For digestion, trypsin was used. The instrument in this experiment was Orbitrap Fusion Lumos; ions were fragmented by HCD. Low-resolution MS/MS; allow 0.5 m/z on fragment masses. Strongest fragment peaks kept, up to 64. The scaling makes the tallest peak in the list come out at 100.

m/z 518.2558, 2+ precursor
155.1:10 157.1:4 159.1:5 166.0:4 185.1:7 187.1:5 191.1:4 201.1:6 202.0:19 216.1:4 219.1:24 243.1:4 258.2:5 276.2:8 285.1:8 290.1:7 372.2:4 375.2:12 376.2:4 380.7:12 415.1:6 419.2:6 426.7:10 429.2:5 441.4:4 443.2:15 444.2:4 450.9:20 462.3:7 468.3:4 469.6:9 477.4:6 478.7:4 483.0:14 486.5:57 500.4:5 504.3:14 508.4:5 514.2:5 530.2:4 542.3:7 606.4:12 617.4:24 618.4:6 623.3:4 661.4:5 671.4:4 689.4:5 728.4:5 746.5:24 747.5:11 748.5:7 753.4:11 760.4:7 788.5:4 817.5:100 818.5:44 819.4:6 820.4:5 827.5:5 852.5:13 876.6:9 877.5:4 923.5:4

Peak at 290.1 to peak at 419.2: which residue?
The match is glutamate (E): gap 129.1, residue mass 129.0.

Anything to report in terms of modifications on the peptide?
Yes. Modification list: oxidation on M2.

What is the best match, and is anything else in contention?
{"AM(+15.99)AEIEVEK": 0.99}

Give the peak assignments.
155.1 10 n/a
157.1 4 n/a
159.1 5 n/a
166.0 4 n/a
185.1 7 n/a
187.1 5 n/a
191.1 4 a2
201.1 6 b2-H2O
202.0 19 b2-NH3
216.1 4 n/a
219.1 24 b2
243.1 4 n/a
258.2 5 y2-H2O
276.2 8 y2
285.1 8 n/a
290.1 7 b3
372.2 4 n/a
375.2 12 y3
376.2 4 y3 isotope
380.7 12 n/a
415.1 6 n/a
419.2 6 b4
426.7 10 n/a
429.2 5 n/a
441.4 4 n/a
443.2 15 n/a
444.2 4 n/a
450.9 20 n/a
462.3 7 n/a
468.3 4 n/a
469.6 9 n/a
477.4 6 n/a
478.7 4 n/a
483.0 14 y8^2
486.5 57 n/a
500.4 5 n/a
504.3 14 y4
508.4 5 n/a
514.2 5 b5-H2O
530.2 4 n/a
542.3 7 n/a
606.4 12 n/a
617.4 24 y5
618.4 6 y5 isotope
623.3 4 n/a
661.4 5 b6
671.4 4 n/a
689.4 5 n/a
728.4 5 y6-H2O
746.5 24 y6
747.5 11 y6 isotope
748.5 7 n/a
753.4 11 n/a
760.4 7 b7
788.5 4 n/a
817.5 100 y7
818.5 44 y7 isotope
819.4 6 n/a
820.4 5 n/a
827.5 5 n/a
852.5 13 n/a
876.6 9 n/a
877.5 4 n/a
923.5 4 n/a

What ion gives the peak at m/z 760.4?
Ion b7 is the peak at m/z 760.4: the first 7 residues (AMAEIEV), charge 1+.